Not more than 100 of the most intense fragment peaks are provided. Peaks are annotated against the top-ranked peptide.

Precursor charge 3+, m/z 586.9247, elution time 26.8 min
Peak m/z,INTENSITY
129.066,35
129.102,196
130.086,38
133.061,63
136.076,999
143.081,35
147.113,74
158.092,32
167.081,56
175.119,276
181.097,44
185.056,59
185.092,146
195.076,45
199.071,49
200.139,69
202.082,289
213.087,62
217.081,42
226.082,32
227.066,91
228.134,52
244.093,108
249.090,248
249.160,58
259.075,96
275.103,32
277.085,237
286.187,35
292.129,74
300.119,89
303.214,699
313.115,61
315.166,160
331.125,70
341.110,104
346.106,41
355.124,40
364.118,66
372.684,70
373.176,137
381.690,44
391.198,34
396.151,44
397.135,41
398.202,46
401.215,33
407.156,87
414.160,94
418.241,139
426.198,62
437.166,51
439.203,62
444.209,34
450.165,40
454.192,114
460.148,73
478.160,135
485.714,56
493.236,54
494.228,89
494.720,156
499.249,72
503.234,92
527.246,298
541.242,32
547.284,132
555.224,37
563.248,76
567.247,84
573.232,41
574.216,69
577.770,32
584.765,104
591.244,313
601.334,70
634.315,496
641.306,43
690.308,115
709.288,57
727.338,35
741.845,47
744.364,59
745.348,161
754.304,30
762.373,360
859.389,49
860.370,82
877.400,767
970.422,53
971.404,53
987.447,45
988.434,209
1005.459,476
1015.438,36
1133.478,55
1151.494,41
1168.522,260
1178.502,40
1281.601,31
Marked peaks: 175.119 y1 +R, 303.214 y2 +K, 418.241 y3 +D, 547.284 y4 +E, 634.315 y5 +S, 762.373 y6 +Q, 381.690 y6^2, 877.400 y7 +D, 439.203 y7^2, 1005.459 y8 +Q, 503.234 y8^2, 1168.522 y9 +Y, 584.765 y9^2, 1281.601 y10 +L, 641.306 y10^2, 741.845 y12^2 +SN, 277.085 b2 +M(+15.99)E, 364.118 b3 +S, 478.160 b4 +N, 591.244 b5 +L, 754.304 b6 +Y, 158.092 y1-NH3, 286.187 y2-NH3, 401.215 y3-NH3, 744.364 y6-H2O, 745.348 y6-NH3, 372.684 y6-H2O^2, 373.176 y6-NH3^2, 859.389 y7-H2O, 860.370 y7-NH3, 987.447 y8-H2O, 988.434 y8-NH3, 494.228 y8-H2O^2, 494.720 y8-NH3^2, 1151.494 y9-NH3, 213.087 b2-CH4SO, 259.075 b2-H2O, 300.119 b3-CH4SO, 346.106 b3-H2O, 414.160 b4-CH4SO, 460.148 b4-H2O, 527.246 b5-CH4SO, 573.232 b5-H2O, 574.216 b5-NH3, 690.308 b6-CH4SO, 249.090 a2, 450.165 a4, 563.248 a5, 199.071 internal ES-H2O, 200.139 internal NL-CO, 202.082 internal SN, 217.081 internal ES, 228.134 internal NL, 244.093 internal QD, 292.129 internal YQ, 313.115 internal ESN-H2O, 315.166 internal SNL, 331.125 internal ESN, 391.198 internal NLY, 407.156 internal YQD, 444.209 internal ESNL, 136.076 immonium Y
Candidate: M(+15.99)ESNLYQDQSEDKR
Confidence: near certain, 99%
Modified residues: oxidation on M1 | Calculated monoisotopic mass: 1757.7526 Da | Precursor mass error: -0.2 ppm | From protein: Small integral membrane protein 24 (SMIM24, O75264) | Residues: 71-84 | Order not fixed by the main ion series: M1-E2

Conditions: The sample comes from Homo sapiens. Sample details: clinical group: histologically normal; time: fetal; material: gut; extract: basic reversed-phase peptide fractionation; method: basic reversed-phase fractionation, LTQ Orbitrap Elite; fraction: 24. The enzyme used for digestion was trypsin. Which fragmentation method? HCD.